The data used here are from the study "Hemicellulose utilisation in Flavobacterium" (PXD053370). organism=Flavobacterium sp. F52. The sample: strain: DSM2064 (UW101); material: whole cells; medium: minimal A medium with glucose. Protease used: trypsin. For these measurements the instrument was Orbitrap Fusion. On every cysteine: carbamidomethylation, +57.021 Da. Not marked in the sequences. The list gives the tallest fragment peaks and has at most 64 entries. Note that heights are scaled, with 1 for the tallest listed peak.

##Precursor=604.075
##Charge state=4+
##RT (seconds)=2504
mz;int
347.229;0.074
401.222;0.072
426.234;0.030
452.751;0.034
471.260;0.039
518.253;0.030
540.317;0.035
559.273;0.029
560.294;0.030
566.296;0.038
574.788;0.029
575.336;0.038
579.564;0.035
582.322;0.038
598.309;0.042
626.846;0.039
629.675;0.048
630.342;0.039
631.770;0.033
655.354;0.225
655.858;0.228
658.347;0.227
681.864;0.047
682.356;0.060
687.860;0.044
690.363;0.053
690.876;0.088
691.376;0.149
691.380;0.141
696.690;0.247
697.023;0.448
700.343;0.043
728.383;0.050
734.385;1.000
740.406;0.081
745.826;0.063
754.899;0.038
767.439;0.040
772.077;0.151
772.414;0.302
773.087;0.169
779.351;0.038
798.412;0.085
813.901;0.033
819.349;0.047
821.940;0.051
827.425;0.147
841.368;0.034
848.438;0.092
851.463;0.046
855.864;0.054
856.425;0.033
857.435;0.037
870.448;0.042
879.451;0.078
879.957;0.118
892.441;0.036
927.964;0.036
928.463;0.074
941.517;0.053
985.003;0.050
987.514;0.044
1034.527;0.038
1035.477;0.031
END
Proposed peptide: VIIDSKDYGIGAQILHDIDISK
Match confidence: toss-up, 50%
Also possible: VIIDSKDYGIGAQILHDLDISK [toss-up, 50%]
Leucine and isoleucine cannot be told apart here.
Assignments (best match): y3 = 347.23, y5 = 575.34, y10-H2O++ = 582.32, y11++ = 626.85, y12++ = 655.35, y12++ M+1 = 655.86, y18+++ = 658.35, y6 = 690.36, y19+++ = 696.69, y19+++ M+1 = 697.02, b14-H2O++ = 728.38, y20+++ = 734.39, y14++ = 740.41, y21+++ = 772.08, y21+++ M+1 = 772.41, y15++ = 821.94, y7 = 827.43, y16-H2O++ = 870.45, y16++ = 879.45, y16++ M+1 = 879.96